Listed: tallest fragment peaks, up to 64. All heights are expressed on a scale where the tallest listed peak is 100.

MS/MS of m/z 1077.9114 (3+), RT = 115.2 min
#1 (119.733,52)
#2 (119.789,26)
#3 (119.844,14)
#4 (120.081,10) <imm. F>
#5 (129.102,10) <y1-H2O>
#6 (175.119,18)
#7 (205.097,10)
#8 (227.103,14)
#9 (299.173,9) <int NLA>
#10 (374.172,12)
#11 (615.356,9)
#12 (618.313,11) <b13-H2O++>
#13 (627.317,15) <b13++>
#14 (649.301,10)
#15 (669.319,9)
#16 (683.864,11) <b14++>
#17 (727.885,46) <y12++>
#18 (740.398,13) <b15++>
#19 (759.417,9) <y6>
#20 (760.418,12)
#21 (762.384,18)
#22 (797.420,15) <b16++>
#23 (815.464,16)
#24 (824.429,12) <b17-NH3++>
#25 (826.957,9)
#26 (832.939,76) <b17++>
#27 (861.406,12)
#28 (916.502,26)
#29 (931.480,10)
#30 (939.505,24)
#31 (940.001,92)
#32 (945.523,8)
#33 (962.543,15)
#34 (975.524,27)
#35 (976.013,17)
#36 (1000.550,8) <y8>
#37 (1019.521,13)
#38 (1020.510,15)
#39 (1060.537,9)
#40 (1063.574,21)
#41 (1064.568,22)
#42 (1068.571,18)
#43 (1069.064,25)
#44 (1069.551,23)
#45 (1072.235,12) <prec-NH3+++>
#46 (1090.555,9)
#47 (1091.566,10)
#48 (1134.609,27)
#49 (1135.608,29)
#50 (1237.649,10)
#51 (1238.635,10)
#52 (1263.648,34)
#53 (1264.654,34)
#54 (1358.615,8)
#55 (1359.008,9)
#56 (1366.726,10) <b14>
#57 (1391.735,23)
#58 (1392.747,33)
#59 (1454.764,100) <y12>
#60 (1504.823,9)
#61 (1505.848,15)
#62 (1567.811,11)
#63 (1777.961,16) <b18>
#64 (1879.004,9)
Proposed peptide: DRPSIGNLAGANSLLNALPEEVIQHTFNLK
Conf.: probable, 90%
Mods: none
Elemental formula: C142H231N41O45
Calculated mass: 3230.7048 Da
Observed mass: 3230.712 Da
Stretches of unproven order: D1-S13, P19-V22, I23-Q24, H25-K30

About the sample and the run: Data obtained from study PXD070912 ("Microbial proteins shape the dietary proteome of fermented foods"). Enzymatic digestion was performed using trypsin. Spectra were recorded on Orbitrap Exploris 480 using HCD fragmentation.